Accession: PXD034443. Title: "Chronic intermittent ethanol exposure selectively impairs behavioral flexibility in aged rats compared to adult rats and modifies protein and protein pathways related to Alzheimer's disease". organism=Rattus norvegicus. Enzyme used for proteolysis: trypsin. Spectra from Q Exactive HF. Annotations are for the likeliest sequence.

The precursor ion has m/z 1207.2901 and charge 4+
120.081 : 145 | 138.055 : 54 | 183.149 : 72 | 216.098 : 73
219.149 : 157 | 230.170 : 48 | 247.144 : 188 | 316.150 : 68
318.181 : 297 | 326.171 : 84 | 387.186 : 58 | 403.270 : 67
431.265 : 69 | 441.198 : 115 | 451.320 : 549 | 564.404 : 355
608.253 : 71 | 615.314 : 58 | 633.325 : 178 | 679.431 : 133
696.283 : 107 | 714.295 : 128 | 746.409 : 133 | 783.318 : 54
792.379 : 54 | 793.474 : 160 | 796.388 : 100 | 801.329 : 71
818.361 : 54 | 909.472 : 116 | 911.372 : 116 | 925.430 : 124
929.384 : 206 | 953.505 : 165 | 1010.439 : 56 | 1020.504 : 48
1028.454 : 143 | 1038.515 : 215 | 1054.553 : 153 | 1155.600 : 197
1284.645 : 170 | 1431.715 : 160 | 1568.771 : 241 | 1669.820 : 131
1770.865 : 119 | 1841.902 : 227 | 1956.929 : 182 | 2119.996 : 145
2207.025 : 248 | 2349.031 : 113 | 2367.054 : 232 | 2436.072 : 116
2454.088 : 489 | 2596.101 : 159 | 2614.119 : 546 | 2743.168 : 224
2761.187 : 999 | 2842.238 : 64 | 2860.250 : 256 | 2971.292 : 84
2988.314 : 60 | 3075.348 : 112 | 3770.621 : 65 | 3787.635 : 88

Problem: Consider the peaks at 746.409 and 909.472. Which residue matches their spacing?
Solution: The separation is 163.063, consistent with tyrosine (Y) at residue mass 163.063.

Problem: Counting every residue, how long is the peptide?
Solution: 39 amino acid residues.

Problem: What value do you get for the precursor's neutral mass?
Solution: 4825.131 Da, where the mass equals 4 times (m/z − 1.00728).

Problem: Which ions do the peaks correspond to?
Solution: 451.320 y1 +K(tmtpro), 564.404 y2 +I, 679.431 y3 +D, 793.474 y4 +N, 953.505 y5 +C(cam), 1054.553 y6 +T, 1155.600 y7 +T, 1284.645 y8 +E, 1431.715 y9 +F, 1568.771 y10 +H, 1669.820 y11 +T, 1770.865 y12 +T, 1841.902 y13 +A, 1956.929 y14 +D, 2119.996 y15 +Y, 2207.025 y16 +S, 2367.054 y17 +C(cam), 2454.088 y18 +S, 2614.119 y19 +C(cam), 2761.187 y20 +F, 2860.250 y21 +V, 2988.314 y22 +Q, 3075.348 y23 +S, 247.144 b2 +FV, 318.181 b3 +A, 431.265 b4 +I, 633.325 b6 +SD, 746.409 b7 +L, 909.472 b8 +Y, 1038.515 b9 +E, 2349.031 y17-H2O, 2436.072 y18-H2O, 2596.101 y19-H2O, 2743.168 y20-H2O, 2842.238 y21-H2O, 2971.292 y22-NH3, 3770.621 y30-H2O, 615.314 b6-H2O, 1020.504 b9-H2O, 219.149 a2, 403.270 a4, 216.098 int SQ, 316.150 int ISD, 326.171 int PID, 387.186 int AISD, 441.198 int PIDD, 120.081 immonium F

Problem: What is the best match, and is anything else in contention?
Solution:
1. FVAISDLYEPIDDGSESQVFC(cam)SC(cam)SYDATTHFETTC(cam)NDIK(tmtpro) (prob. 0.99)

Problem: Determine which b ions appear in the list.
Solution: b2, b3, b4, b6, b7, b8 and b9.

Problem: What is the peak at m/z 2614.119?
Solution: The m/z 2614.119 peak is y19, meaning the last 19 residues (CSCSYDATTHFETTCNDIK), charge 1+.